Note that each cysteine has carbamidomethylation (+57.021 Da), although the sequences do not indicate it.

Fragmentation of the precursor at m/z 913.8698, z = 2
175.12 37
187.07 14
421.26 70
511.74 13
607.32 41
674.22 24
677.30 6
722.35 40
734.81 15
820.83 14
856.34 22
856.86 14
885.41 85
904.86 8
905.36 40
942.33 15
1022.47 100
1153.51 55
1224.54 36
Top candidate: DAGDDEAMHYDADFVR
Conf.: 99%
Modified residues: none
Mass error: +2.0 ppm
Share of listed intensity explained: 98%
Bond coverage: 12 of 15
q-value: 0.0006
Protein: Lysine--tRNA ligase (lysS, Q88MS3)
Location: 443-458
Organism: Pseudomonas putida
Precursor neutral mass: 1825.725 Da
What each peak is:
175.12 37 <y1>
187.07 14 <b2>
421.26 70 <y3>
511.74 13 <y8^2+>
607.32 41 <y5>
674.22 24 <b7>
677.30 6 <y11^2+>
722.35 40 <y6>
734.81 15 <y12^2+>
820.83 14 <y14^2+>
856.34 22 <y15^2+>
856.86 14 <n/a>
885.41 85 <y7>
904.86 8 <precursor-H2O^2+>
905.36 40 <precursor-NH3^2+>
942.33 15 <b9>
1022.47 100 <y8>
1153.51 55 <y9>
1224.54 36 <y10>

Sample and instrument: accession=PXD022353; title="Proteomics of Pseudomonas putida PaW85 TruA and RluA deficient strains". The material is from Pseudomonas putida KT2440. enzyme=trypsin. Tandem mass spectra were obtained on LTQ Orbitrap XL.